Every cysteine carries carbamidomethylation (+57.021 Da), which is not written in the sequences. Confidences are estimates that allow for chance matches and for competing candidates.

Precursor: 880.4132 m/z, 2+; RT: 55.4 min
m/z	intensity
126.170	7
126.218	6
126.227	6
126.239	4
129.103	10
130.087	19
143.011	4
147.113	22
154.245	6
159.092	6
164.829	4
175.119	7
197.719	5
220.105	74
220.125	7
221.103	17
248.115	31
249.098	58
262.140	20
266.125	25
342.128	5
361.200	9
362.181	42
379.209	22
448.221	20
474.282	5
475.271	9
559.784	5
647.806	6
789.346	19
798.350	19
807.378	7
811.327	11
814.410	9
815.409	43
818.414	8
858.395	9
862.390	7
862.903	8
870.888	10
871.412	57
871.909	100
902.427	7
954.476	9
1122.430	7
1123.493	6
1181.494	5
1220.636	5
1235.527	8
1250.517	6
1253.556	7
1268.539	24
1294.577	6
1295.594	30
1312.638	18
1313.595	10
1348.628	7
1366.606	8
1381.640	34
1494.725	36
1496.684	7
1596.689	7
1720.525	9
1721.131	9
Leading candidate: QHLLSQELPEDWDK with a sodium ion in place of a proton (+21.982 Da) (unlocalised)
Est. probability: 0.90
Source protein: Protein disulfide-isomerase (Pdi, P54399)
Observed mass: 1758.812 Da
Fragment matches:
126.170	7	none
126.218	6	none
126.227	6	none
126.239	4	none
129.103	10	y1-H2O
130.087	19	y1-NH3
143.011	4	none
147.113	22	y1
154.245	6	none
159.092	6	imm W
164.829	4	none
175.119	7	none
197.719	5	none
220.105	74	none
220.125	7	none
221.103	17	none
248.115	31	b2-H2O
249.098	58	b2-NH3
262.140	20	y2
266.125	25	b2
342.128	5	internal PED
361.200	9	b3-H2O
362.181	42	b3-NH3
379.209	22	b3
448.221	20	y3
474.282	5	b4-H2O
475.271	9	b4-NH3
559.784	5	none
647.806	6	b11-H2O^2
789.346	19	y6
798.350	19	b13-H2O^2
807.378	7	b13^2
811.327	11	none
814.410	9	none
815.409	43	none
818.414	8	none
858.395	9	b7
862.390	7	none
862.903	8	none
870.888	10	none
871.412	57	prec-H2O^2
871.909	100	prec-NH3^2
902.427	7	y7
954.476	9	b8-NH3
1122.430	7	none
1123.493	6	none
1181.494	5	y9
1220.636	5	none
1235.527	8	none
1250.517	6	y10-H2O
1253.556	7	none
1268.539	24	y10
1294.577	6	none
1295.594	30	b11-NH3
1312.638	18	b11
1313.595	10	none
1348.628	7	none
1366.606	8	none
1381.640	34	y11
1494.725	36	y12
1496.684	7	none
1596.689	7	b13-NH3
1720.525	9	none
1721.131	9	none

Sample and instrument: Sample origin: Drosophila melanogaster. Sample conditions: material: flight muscle. The digestion used trypsin. How were the spectra acquired? On Q Exactive HF, using HCD.